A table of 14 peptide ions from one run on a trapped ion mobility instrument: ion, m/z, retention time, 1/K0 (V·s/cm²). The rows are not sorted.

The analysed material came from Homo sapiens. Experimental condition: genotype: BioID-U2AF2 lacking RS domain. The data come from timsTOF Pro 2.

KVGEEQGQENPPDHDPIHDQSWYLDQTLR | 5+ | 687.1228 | 63.6 min | 0.953
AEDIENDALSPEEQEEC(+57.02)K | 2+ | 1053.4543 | 54.0 min | 1.182
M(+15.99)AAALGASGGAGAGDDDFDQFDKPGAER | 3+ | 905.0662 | 67.8 min | 1.145
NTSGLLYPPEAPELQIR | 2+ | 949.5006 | 81.5 min | 1.169
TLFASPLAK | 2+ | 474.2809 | 61.4 min | 0.859
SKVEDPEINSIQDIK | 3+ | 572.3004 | 55.5 min | 0.867
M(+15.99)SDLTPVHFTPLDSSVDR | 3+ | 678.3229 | 69.7 min | 0.887
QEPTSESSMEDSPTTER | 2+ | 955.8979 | 36.9 min | 1.121
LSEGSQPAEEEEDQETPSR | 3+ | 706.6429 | 37.5 min | 0.923
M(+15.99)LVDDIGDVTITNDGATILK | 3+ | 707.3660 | 85.3 min | 1.002
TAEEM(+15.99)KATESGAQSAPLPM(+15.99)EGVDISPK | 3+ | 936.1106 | 56.4 min | 1.021
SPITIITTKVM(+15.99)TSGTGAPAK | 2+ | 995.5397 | 56.1 min | 1.272
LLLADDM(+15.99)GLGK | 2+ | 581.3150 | 60.5 min | 0.940
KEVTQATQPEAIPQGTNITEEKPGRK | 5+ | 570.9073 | 42.1 min | 0.886